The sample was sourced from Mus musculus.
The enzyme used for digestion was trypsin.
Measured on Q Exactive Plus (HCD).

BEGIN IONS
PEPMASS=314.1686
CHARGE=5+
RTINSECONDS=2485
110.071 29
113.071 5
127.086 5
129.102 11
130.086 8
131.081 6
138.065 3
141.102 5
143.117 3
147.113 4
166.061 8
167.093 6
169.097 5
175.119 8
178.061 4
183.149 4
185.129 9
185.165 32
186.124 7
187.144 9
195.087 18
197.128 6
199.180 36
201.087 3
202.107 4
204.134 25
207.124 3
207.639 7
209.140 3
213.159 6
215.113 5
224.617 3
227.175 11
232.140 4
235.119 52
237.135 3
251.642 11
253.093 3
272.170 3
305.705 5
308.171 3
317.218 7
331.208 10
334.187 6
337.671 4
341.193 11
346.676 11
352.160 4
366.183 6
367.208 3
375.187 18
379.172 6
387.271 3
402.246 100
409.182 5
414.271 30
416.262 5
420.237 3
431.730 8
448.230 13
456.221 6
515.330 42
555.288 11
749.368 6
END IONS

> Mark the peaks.
- 110.071: imm(H)
- 129.102: y1-H2O+
- 130.086: y1-NH3+
- 147.113: y1+
- 186.124: y2-H2O+
- 204.134: y2+
- 207.124: a2+
- 224.617: b4++
- 235.119: b2+
- 308.171: internal IGH
- 334.187: b3+
- 337.671: y6-H2O++
- 341.193: y3+
- 346.676: y6++
- 352.160: internal HVD
- 366.183: y7-H2O++
- 375.187: y7++
- 409.182: internal GHVD
- 420.237: a4+
- 431.730: y8++
- 448.230: b4+
- 456.221: y4+
- 555.288: y5+
- 749.368: y7+

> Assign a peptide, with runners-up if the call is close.
* PHVNVGTIGHVDHGK (confidence 0.99)

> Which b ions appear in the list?
b2, b3 and b4.

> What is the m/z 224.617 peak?
m/z: 224.617 | Ion: b4++ | Description: the first 4 residues (PHVN), charge 2+